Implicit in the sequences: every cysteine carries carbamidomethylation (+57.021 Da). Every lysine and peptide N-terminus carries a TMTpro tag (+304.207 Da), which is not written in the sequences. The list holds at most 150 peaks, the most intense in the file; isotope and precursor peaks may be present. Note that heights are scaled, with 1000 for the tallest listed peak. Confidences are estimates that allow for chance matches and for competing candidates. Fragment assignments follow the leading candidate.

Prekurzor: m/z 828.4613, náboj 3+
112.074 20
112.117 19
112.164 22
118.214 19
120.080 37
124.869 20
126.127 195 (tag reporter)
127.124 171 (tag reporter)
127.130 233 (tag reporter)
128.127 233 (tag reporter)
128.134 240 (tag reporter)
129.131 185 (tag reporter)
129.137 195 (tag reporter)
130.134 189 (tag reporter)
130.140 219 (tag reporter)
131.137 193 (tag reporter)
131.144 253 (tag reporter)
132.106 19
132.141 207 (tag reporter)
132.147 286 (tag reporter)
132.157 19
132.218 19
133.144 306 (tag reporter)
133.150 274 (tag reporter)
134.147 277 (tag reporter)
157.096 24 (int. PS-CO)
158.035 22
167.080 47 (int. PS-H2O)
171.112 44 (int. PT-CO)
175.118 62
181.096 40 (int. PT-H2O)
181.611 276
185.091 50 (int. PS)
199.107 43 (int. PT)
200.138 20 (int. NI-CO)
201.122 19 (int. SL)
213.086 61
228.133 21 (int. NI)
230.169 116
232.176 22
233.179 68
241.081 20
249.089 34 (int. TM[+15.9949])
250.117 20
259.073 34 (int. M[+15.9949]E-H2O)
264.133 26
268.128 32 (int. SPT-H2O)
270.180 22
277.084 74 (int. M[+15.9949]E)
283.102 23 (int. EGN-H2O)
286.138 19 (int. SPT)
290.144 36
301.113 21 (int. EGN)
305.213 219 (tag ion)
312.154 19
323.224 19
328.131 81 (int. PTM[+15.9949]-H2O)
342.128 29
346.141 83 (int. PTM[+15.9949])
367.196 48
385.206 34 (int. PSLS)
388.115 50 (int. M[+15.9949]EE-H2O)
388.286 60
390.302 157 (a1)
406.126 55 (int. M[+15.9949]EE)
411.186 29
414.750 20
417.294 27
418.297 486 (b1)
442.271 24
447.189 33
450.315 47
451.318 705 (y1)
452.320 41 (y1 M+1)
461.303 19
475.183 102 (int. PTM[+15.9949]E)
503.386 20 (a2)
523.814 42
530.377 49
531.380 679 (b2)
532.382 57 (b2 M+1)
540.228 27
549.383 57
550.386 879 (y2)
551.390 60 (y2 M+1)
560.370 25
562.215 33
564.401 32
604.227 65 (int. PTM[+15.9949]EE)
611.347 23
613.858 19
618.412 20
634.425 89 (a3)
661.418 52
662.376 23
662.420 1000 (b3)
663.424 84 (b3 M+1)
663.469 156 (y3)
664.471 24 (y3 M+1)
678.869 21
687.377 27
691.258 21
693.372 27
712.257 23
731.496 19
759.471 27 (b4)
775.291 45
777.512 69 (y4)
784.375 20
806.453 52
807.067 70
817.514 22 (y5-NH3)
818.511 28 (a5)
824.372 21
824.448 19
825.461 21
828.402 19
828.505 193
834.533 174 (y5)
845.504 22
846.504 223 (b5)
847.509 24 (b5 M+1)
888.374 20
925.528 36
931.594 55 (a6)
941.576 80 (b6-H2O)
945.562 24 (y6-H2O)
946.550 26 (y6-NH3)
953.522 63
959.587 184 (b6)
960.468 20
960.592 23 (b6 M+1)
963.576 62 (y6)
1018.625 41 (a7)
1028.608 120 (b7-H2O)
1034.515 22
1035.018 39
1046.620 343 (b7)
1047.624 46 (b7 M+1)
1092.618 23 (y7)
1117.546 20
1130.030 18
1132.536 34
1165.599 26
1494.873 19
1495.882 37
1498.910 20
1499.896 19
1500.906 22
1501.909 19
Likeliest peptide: ILMPSLSPTM[+15.9949]EEGNIVK 99%
Modified residues: oxidation on M10 | Elemental formula: C97[13C]14H189N21[15N]4O33S2 | Calculated monoisotopic mass: 2482.3672 Da | Precursor error: -2.1 ppm | Explained intensity: 80% | Bond coverage: 14 of 16 | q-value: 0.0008 | Protein: Pyruvate dehydrogenase protein X component, mitochondrial (PDHX, O00330) | Residues: 59-75 | Protein's organism: Homo sapiens | Observed mass: 2482.362 Da | Stretches of unproven order: P8-M10

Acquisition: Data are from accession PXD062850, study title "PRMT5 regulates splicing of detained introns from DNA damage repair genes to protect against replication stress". Species of origin: Homo sapiens. Sample conditions: material: Merkel cell carcinoma cells. Proteolytic enzyme: trypsin. Peptides were fragmented with HCD and the spectra were recorded on Orbitrap Eclipse.